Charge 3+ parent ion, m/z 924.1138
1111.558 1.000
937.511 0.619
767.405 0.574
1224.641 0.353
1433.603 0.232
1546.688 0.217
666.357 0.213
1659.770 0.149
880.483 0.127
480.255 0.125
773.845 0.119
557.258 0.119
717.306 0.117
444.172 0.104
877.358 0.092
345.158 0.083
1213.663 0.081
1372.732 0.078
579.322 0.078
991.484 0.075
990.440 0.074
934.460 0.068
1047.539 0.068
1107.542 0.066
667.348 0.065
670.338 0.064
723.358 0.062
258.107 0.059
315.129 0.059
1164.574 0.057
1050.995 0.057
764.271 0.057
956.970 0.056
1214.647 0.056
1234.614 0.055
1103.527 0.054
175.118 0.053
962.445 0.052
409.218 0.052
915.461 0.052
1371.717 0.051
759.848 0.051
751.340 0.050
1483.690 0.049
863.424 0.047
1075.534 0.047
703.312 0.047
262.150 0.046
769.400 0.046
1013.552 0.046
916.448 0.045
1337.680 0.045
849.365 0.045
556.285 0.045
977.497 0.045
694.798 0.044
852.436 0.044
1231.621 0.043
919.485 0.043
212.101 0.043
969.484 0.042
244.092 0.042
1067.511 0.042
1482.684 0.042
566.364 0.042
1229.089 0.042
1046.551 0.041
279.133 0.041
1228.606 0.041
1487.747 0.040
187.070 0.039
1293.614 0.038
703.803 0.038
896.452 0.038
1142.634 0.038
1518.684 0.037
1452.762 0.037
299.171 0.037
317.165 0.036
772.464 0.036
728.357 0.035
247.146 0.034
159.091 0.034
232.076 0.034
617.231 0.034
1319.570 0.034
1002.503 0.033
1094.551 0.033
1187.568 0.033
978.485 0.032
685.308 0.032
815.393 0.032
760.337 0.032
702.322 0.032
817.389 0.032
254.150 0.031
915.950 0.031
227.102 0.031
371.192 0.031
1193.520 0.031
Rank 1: ADQELLM(+15.99)YSHDNIIC(+71.04)GITSVAFSR (90%)
Mods: oxidation on M7 and propionamide on C15; Formula: C119H188N32O40S2; Calculated monoisotopic mass: 2769.3102 Da; Backbone bonds with an ion: 20 of 23; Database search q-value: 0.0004; Taxon: Homo sapiens; Measured neutral mass: 2769.320 Da; Residues whose order the peaks leave open: A1-D2, Y8-S9, H10-D11
Ion assignments: y1 at 175.118; b2 at 187.070; internal-C(+71.04)G at 232.076; internal-DQ at 244.092; internal-QE at 258.107; y2 at 262.150; b3 at 315.129; internal-IC(+71.04)G at 345.158; internal-QEL at 371.192; y3 at 409.218; b4 at 444.172; y4 at 480.255; y10(2+) at 556.285; b5 at 557.258; y5 at 579.322; y6 at 666.357; b6 at 670.338; b12(2+) at 717.306; y7 at 767.405; b13(2+) at 773.845; b7 at 817.389; y15(2+) at 852.436; y8 at 880.483; b8-CH4SO at 916.448; y9-H2O at 919.485; y9 at 937.511; b8-H2O at 962.445; y17(2+) at 977.497; y18(2+) at 1050.995; y19-CH4SO(2+) at 1075.534; y10-NH3 at 1094.551; y19(2+) at 1107.542; y10 at 1111.558; y11 at 1224.641; y21(2+) at 1228.606; b11 at 1319.570; b12 at 1433.603; b13-CH4SO at 1482.684; b13-CH4SO isotope at 1483.690; a13 at 1518.684; b13 at 1546.688; b14 at 1659.770

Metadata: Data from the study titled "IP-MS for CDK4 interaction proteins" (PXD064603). In terms of species, the sample is from Homo sapiens. Sample details: strain: HEK-293T; material: cells; genotype: Flag-CDK4 overexpression; treatment: anti-Flag immunoprecipitation; time: 48 h after transfection; extract: Flag M2-agarose pull-down, SDS-PAGE. Proteins were cut into peptides with trypsin. Instrument and fragmentation method: Orbitrap Fusion Lumos, HCD.